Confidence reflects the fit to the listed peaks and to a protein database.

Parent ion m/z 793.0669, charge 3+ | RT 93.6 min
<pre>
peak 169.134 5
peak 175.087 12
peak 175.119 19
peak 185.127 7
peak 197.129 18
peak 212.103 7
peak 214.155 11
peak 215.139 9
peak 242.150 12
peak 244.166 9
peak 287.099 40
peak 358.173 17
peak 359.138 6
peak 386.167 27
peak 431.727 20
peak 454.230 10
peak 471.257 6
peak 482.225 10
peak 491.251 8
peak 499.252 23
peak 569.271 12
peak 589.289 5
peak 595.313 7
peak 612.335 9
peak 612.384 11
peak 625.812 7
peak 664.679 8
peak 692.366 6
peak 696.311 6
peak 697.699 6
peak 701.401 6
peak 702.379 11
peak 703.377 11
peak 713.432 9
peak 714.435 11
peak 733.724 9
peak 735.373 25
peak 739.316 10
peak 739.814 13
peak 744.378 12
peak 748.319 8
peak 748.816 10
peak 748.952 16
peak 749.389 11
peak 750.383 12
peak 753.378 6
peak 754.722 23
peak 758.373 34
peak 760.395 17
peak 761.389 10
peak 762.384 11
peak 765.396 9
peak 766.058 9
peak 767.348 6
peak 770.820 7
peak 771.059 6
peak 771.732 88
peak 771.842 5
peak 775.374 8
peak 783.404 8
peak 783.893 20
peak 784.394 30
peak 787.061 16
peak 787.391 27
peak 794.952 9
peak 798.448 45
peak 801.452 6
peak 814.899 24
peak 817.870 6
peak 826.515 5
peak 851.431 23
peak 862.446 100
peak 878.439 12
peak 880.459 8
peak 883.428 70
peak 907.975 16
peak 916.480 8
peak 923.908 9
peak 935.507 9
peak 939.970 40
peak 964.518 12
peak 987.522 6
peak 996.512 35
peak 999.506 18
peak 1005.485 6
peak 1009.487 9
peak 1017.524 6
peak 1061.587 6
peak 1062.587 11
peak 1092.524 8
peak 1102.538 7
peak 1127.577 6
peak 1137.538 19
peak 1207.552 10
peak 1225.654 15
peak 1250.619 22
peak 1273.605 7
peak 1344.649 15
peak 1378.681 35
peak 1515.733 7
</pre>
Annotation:
- y1, 175.12
- internal IA, 185.13
- internal QI-CO, 214.16
- internal QI, 242.15
- b3, 287.10
- a4, 358.17
- b4, 386.17
- y8++, 431.73
- a5, 471.26
- b5-NH3, 482.23
- y9-H2O++, 491.25
- b5, 499.25
- b10++, 569.27
- b6-NH3, 595.31
- b6, 612.34
- b11++, 625.81
- y18+++, 697.70
- b7, 749.39
- y13++, 750.38
- y20+++, 754.72
- b13++, 758.37
- y7, 765.40
- precursor-CH4SO+++, 771.73
- precursor-H2O+++, 787.06
- precursor-NH3+++, 787.39
- y8-CH4SO, 798.45
- y14++, 814.90
- y15-CH4SO++, 851.43
- y8, 862.45
- b8, 878.44
- y15++, 883.43
- y16-CH4SO++, 907.98
- y9-CH4SO, 935.51
- y16++, 939.97
- y17-CH4SO++, 964.52
- y17++, 996.51
- y9, 999.51
- b9, 1009.49
- b10, 1137.54
- b11, 1250.62
- b12, 1378.68
- b13, 1515.73
Peptide candidates:
1) DGNVLLHEMQIQHPTASM(ox)IAR - very high, 99%
Chemical formula: C100H165N31O32S2
Calculated mass: 2376.1678 Da
Precursor mass error: +4.6 ppm
Bonds covered: 14 of 20
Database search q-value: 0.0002
From protein: Chaperonin containing TCP1 subunit 6 (CCT6, Q9VXQ5)
Location: 59-79
Observed mass: 2376.179 Da
Order not fixed by the main ion series: G2-N3, T15-A20

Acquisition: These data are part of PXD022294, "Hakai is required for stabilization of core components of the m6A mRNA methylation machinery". The material is from Drosophila melanogaster. The sample: strain: S2R+; material: cells; silac mix: Hakai knockdown (heavy) vs lacZ control knockdown (light), forward. The protease used was trypsin. The peptide ions were fragmented by HCD; the mass spectrometer was Q Exactive Plus.